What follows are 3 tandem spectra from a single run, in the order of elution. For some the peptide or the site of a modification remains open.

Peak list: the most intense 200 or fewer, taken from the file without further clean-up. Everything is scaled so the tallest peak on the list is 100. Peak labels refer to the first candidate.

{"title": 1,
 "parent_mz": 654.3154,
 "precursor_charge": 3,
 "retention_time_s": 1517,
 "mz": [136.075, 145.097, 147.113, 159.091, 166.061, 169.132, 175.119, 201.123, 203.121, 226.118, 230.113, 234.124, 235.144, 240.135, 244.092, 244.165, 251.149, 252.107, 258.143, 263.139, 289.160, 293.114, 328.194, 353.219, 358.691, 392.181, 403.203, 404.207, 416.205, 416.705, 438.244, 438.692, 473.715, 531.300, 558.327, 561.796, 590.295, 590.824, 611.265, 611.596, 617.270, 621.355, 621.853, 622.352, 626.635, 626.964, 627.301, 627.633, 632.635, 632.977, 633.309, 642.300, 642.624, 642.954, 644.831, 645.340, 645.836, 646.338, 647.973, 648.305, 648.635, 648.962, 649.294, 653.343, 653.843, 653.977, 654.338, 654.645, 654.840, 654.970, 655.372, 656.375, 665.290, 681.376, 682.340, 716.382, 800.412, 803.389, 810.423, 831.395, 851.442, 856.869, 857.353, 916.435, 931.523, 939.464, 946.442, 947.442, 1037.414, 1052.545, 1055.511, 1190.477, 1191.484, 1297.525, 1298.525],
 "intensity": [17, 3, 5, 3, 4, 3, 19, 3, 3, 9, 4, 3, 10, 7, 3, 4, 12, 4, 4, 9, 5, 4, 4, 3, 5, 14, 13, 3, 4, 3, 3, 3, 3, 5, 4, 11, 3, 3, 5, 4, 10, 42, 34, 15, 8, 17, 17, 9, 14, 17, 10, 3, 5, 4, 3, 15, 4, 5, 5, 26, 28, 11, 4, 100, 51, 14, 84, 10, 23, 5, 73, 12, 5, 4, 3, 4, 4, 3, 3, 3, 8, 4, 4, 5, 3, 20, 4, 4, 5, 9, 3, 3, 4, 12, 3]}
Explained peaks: 159.091 is W immonium, 175.119 is y_1, 289.160 is y_3, 358.691 is y_7++, 403.203 is y_4, 404.207 is y_4 isotope, 416.205 is y_8++, 416.705 is y_8++ isotope, 438.244 is b_4-NH3, 473.715 is y_9++, 531.300 is y_5, 632.635 is precursor-CH4SO+++, 645.340 is y_6, 646.338 is y_6 isotope, 647.973 is precursor-H2O+++, 648.305 is precursor-NH3+++, 648.635 is precursor-NH3+++ isotope, 682.340 is b_6-NH3, 716.382 is y_7, 831.395 is y_8, 916.435 is y_16++, 946.442 is y_9, 947.442 is y_9 isotope
Candidate sequences:
#1 QGIRPM(ox)WEDDANKNGGR as its M+1 isotope [80%]
#2 QGIRPMW(ox)EDDANKNGGR as its M+1 isotope [10%]
Same sequence; the site is what is uncertain.
Precursor neutral mass: 1959.924 Da (M+1 peak)

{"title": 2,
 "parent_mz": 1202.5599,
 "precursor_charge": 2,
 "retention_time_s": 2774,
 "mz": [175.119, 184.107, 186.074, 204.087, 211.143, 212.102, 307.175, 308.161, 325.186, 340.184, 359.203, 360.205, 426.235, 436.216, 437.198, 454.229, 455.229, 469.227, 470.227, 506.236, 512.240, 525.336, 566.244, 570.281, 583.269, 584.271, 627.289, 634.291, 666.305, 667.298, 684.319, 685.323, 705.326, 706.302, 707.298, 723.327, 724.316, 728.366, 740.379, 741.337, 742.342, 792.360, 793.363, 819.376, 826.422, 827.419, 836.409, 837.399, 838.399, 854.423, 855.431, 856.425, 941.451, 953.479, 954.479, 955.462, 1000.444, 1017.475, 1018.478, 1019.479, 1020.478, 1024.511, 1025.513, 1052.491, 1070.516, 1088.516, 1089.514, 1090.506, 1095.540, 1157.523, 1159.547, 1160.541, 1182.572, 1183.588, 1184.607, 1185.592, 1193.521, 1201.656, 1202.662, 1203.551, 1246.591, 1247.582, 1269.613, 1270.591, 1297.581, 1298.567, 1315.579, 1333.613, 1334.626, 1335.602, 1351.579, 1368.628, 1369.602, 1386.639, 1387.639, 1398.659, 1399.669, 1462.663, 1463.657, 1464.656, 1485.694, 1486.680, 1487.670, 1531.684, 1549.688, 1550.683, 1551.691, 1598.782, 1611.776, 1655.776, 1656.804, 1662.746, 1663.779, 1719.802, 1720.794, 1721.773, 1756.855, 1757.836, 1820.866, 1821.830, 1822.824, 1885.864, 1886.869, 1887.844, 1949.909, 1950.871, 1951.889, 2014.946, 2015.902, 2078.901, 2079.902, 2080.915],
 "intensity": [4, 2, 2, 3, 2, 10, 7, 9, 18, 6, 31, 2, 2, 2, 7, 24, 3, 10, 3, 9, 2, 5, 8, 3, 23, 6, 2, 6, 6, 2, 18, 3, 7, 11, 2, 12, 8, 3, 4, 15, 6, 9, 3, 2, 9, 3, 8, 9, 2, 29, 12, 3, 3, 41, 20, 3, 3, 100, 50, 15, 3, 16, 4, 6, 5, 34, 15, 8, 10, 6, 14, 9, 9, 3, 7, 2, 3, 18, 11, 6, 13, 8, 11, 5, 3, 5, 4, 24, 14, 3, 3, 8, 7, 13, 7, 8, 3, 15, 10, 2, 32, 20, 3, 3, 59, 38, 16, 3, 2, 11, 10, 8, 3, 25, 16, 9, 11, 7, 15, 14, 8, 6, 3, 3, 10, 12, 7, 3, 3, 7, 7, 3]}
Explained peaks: 175.119 is y_1, 184.107 is a_2, 211.143 is int(PL), 212.102 is b_2, 307.175 is b_3-H2O, 308.161 is b_3-NH3, 325.186 is b_3, 340.184 is int(PLE), 359.203 is y_3, 360.205 is y_3 isotope, 426.235 is a_4, 436.216 is b_4-H2O, 437.198 is b_4-NH3, 454.229 is b_4, 455.229 is b_4 isotope, 469.227 is int(PLEE), 470.227 is int(PLEE) isotope, 506.236 is y_4, 566.244 is b_5-NH3, 583.269 is b_5, 584.271 is b_5 isotope, 634.291 is y_5, 666.305 is b_6-H2O, 667.298 is b_6-NH3, 684.319 is b_6, 685.323 is b_6 isotope, 705.326 is y_6, 723.327 is b_7-H2O, 724.316 is b_7-NH3, 728.366 is y_7-CH4SO, 741.337 is b_7, 742.342 is b_7 isotope, 792.360 is y_7, 793.363 is y_7 isotope, 836.409 is b_8-H2O, 837.399 is b_8-NH3, 838.399 is b_8-NH3 isotope, 854.423 is b_8, 855.431 is b_8 isotope, 856.425 is y_8-CH4SO, 941.451 is b_9, 953.479 is y_9-CH4SO, 954.479 is y_9-CH4SO isotope, 1000.444 is y_9-NH3, 1017.475 is y_9, 1018.478 is y_9 isotope, 1019.479 is y_9 2nd isotope, 1020.478 is y_9 3rd isotope, 1024.511 is y_10-CH4SO, 1025.513 is y_10-CH4SO isotope, 1052.491 is b_10-H2O, 1070.516 is b_10, 1088.516 is y_10, 1089.514 is y_10 isotope, 1157.523 is b_11, 1159.547 is y_11, 1160.541 is y_11 isotope, 1193.521 is precursor-NH3++, 1246.591 is y_12, 1269.613 is y_13-CH4SO, 1297.581 is b_13-H2O, 1298.567 is b_13-NH3, 1315.579 is b_13, 1333.613 is y_13, 1334.626 is y_13 isotope, 1368.628 is b_14-H2O, 1369.602 is b_14-NH3, 1386.639 is b_14, 1387.639 is b_14 isotope, 1398.659 is y_14-CH4SO, 1399.669 is y_14-CH4SO isotope, 1462.663 is y_14, 1463.657 is y_14 isotope, 1464.656 is y_14 2nd isotope, 1485.694 is y_15-CH4SO, 1531.684 is y_15-H2O, 1549.688 is y_15, 1550.683 is y_15 isotope, 1551.691 is y_15 2nd isotope, 1598.782 is y_16-CH4SO, 1611.776 is b_16, 1662.746 is y_16, 1719.802 is y_17, 1720.794 is y_17 isotope, 1820.866 is y_18, 1949.909 is y_19, 2078.901 is y_20, 2079.902 is y_20 isotope, 2080.915 is y_20 2nd isotope
Candidate sequences:
#1 NPLEETGISESSAAPQSAQM(ox)PSR as its M+1 isotope [99%]
PTMs: oxidation on M20; Cleavages seen: 19 of 22; Source protein: Serpin domain-containing protein (A0A7M7H4H3); Precursor neutral mass: 2403.105 Da (M+1 peak); Stretches of unproven order: N1-P2, P15-Q16, P21-S22

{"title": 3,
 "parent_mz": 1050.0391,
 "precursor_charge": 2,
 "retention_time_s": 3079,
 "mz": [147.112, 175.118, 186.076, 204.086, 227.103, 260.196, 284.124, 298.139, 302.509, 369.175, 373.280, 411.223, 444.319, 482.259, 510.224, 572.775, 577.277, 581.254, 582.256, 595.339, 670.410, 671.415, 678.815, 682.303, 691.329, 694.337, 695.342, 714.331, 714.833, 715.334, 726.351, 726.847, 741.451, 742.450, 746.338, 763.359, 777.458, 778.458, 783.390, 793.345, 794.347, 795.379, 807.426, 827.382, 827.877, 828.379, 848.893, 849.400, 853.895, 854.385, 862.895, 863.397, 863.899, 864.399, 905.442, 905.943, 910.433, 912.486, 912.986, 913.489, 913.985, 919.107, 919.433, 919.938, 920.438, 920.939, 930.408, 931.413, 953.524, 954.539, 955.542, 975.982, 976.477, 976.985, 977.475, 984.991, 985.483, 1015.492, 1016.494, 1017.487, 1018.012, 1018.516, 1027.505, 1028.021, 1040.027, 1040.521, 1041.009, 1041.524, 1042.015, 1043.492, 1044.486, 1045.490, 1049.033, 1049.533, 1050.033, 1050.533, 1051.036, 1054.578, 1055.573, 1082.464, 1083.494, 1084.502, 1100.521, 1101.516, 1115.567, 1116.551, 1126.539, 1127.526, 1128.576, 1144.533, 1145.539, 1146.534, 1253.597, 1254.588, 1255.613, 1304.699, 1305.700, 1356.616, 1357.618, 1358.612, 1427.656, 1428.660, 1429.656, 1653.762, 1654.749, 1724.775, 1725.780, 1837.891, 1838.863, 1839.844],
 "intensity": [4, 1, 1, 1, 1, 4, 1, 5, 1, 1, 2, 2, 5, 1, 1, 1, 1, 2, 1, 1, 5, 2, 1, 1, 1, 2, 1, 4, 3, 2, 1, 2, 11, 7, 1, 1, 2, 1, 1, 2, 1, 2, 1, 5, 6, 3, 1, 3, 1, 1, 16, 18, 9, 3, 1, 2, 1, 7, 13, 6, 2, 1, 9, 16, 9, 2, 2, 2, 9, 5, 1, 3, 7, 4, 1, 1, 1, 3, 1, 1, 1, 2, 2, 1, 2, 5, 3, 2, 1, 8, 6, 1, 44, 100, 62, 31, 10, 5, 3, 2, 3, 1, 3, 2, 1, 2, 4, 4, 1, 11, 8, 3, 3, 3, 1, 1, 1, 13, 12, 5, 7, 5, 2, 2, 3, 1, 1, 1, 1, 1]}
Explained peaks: 147.112 is y_1, 227.103 is int(PE), 260.196 is y_2, 284.124 is int(PDA), 298.139 is int(APE), 369.175 is int(APEA), 373.280 is y_3, 411.223 is int(PEAI), 444.319 is y_4, 572.775 is b_10++, 577.277 is b_5, 581.254 is int(PDAPEA), 582.256 is int(PDAPEA) isotope, 670.410 is y_6, 671.415 is y_6 isotope, 678.815 is b_12++, 714.331 is b_13++, 714.833 is b_13++ isotope, 715.334 is b_13++ 2nd isotope, 741.451 is y_7, 742.450 is y_7 isotope, 793.345 is b_7, 794.347 is b_7 isotope, 827.382 is b_15++, 827.877 is b_15++ isotope, 828.379 is b_15++ 2nd isotope, 853.895 is b_16-H2O++, 854.385 is b_16-NH3++, 862.895 is b_16++, 863.397 is b_16++ isotope, 863.899 is b_16++ 2nd isotope, 864.399 is b_16++ 3rd isotope, 910.433 is b_17-H2O++, 912.486 is y_16++, 912.986 is y_16++ isotope, 913.489 is y_16++ 2nd isotope, 913.985 is y_16++ 3rd isotope, 919.433 is b_17++, 919.938 is b_17++ isotope, 920.438 is b_17++ 2nd isotope, 920.939 is b_17++ 3rd isotope, 930.408 is b_8, 931.413 is b_8 isotope, 953.524 is y_9, 975.982 is b_18++, 976.477 is b_18++ isotope, 976.985 is b_18++ 2nd isotope, 1015.492 is a_9, 1016.494 is a_9 isotope, 1040.027 is precursor-H2O++, 1040.521 is precursor-NH3++, 1043.492 is b_9, 1044.486 is b_9 isotope, 1045.490 is b_9 2nd isotope, 1049.033 is precursor++, 1049.533 is precursor++ isotope, 1050.033 is precursor++ 2nd isotope, 1050.533 is precursor++ 3rd isotope, 1054.578 is y_10, 1055.573 is y_10 isotope, 1126.539 is b_10-H2O, 1127.526 is b_10-NH3, 1144.533 is b_10, 1145.539 is b_10 isotope, 1146.534 is b_10 2nd isotope, 1304.699 is y_12, 1305.700 is y_12 isotope, 1356.616 is b_12, 1357.618 is b_12 isotope, 1358.612 is b_12 2nd isotope, 1427.656 is b_13, 1428.660 is b_13 isotope, 1429.656 is b_13 2nd isotope, 1653.762 is b_15, 1724.775 is b_16, 1725.780 is b_16 isotope, 1837.891 is b_17
Candidate sequences:
#1 SADFRSEHITPDAPEAIIK as its M+2 isotope [99%]
PTMs: none; Cleavages seen: 12 of 18; Precursor neutral mass: 2098.064 Da (M+2 peak); Stretches of unproven order: S1-D3, F4-R5, S6-E7, P11-D12, P14-E15

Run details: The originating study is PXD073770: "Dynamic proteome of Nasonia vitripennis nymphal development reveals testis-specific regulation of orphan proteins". The sample was sourced from Nasonia vitripennis. Digestion: trypsin. Instrument for these spectra: Q Exactive HF.